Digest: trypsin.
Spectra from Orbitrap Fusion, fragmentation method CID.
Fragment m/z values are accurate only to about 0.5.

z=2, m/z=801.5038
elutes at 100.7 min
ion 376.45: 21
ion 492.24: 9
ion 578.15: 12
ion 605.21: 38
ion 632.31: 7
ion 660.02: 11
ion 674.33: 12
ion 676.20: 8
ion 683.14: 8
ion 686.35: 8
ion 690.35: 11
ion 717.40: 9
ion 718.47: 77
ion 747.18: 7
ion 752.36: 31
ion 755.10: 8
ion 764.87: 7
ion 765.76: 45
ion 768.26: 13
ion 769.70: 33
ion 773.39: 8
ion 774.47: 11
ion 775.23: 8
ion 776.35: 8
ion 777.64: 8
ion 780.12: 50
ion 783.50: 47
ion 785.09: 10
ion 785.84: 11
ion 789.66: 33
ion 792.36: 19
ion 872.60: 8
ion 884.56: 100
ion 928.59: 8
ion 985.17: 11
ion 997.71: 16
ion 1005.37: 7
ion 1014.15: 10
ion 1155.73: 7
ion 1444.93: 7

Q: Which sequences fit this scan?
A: (tmt)-DFLIPIGK(ac)AK(tmt)
Confidence in the match: 99%
Other contenders: none close

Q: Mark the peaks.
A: y1 = 376.45, b2 = 492.24, b3 = 605.21, y4 = 674.33, a4 = 690.35, b4 = 718.47, precursor-H2O(2+) = 792.36, y6 = 884.56, b6 = 928.59, y7 = 997.71, b8 = 1155.73

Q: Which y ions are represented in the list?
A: y1, y4, y6 and y7.

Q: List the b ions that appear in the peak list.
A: b2, b3, b4, b6 and b8.